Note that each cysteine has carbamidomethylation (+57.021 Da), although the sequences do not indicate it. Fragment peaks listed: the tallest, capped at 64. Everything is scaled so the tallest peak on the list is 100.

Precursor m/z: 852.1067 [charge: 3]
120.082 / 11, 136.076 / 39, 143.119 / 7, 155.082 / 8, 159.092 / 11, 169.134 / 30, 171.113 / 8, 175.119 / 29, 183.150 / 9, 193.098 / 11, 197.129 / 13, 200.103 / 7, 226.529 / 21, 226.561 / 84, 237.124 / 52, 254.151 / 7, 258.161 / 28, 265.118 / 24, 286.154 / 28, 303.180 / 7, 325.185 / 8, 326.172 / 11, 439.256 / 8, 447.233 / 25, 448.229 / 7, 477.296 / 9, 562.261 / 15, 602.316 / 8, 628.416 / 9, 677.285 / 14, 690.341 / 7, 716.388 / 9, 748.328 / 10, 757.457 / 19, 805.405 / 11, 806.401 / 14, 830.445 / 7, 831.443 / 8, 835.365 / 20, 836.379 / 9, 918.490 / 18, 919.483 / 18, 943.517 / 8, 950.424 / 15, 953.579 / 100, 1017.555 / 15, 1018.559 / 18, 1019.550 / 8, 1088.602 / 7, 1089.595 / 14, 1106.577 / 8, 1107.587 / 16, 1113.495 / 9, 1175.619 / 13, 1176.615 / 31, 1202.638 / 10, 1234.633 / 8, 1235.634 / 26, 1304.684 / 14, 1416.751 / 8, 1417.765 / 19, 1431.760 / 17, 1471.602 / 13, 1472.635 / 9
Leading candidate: QAAQGHLFNYNEDIPVELLVQR (90%)
PTMs: none
Calculated monoisotopic mass: 2553.2976 Da
Mass error: +0.3 ppm
Explained intensity: 25%
Bond coverage: 6 of 21
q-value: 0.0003
Observed mass: 2553.298 Da
Residues the ladder does not order: Q1-A2, A3-I14, P15-V16, L18-V20
What each peak is: y1 at 175.119; y2 at 303.180; y5 at 628.416; y6 at 757.457; y8 at 953.579; y8(2+) at 477.296; b2 at 200.103; y2-NH3 at 286.154; int DIP at 326.172; int IPVE at 439.256; F immonium at 120.082; Y immonium at 136.076
Another precursor seems to contribute: WVLQSAVLSGQNMLR (2+, m/z 851.46): y7 at 805.405; y8 at 918.490; y9 at 1017.555; y11 at 1175.619

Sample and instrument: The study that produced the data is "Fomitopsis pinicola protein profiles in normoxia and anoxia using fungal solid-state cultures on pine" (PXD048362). Material from Fomitopsis pinicola was analysed. Protein cleavage by trypsin. Acquisition was done on Orbitrap Exploris 480.